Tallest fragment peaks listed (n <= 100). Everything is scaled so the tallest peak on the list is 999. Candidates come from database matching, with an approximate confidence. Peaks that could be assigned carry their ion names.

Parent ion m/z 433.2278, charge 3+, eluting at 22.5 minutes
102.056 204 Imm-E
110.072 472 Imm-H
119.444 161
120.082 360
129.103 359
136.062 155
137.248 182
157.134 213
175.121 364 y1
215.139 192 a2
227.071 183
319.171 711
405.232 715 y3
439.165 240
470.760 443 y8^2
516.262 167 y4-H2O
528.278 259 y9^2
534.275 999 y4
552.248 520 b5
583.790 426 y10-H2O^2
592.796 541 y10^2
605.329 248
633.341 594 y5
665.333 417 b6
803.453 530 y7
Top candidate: LEDHGIVEMVR
Match confidence: 99%
Calculated mass: 1296.6496 Da; Mass error: +9.2 ppm; Bond coverage: 9 of 10; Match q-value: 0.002; Precursor neutral mass: 1296.662 Da; Peptide ends: one end was not made by the enzyme

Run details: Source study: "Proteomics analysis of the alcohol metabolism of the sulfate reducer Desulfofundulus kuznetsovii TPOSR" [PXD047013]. The analysed material came from Desulfofundulus sp. TPOSR. Experimental condition: strain: TPOSR (DSM 110707); genome: GCF_011393055.1; material: cells; treatment: methanol (20 mM) as electron donor; time: mid-exponential phase. Enzyme used for proteolysis: trypsin. Acquisition: HCD on Orbitrap Exploris 480.